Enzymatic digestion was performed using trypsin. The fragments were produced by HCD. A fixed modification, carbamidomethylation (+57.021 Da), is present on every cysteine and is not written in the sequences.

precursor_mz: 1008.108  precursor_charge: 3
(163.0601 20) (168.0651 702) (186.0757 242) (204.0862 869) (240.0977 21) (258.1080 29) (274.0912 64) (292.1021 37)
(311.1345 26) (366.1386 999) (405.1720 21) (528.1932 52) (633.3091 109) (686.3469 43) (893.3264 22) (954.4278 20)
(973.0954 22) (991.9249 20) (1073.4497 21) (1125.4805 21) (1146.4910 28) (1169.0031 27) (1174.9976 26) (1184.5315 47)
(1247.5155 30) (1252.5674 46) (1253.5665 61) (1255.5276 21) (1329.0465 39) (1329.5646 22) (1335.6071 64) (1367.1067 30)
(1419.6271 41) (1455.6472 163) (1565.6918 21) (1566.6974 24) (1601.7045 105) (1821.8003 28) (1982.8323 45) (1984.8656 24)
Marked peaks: y4 = 405.17 | y7 = 686.35 | y16 = 1565.69 | b2 = 258.11 | b11 = 1073.45 | b23++ = 1125.48 | b24++ = 1169.00 | y15-NH3 = 1419.63 | b2-H2O = 240.10 | b3-H2O = 311.13 | y16 iso1 = 1566.70
Rank 1: EQAEGSEPTSGTEGPEHSVN[Deamidated]GPASPALNQGS (0.50)
Observed mass: 3021.302 Da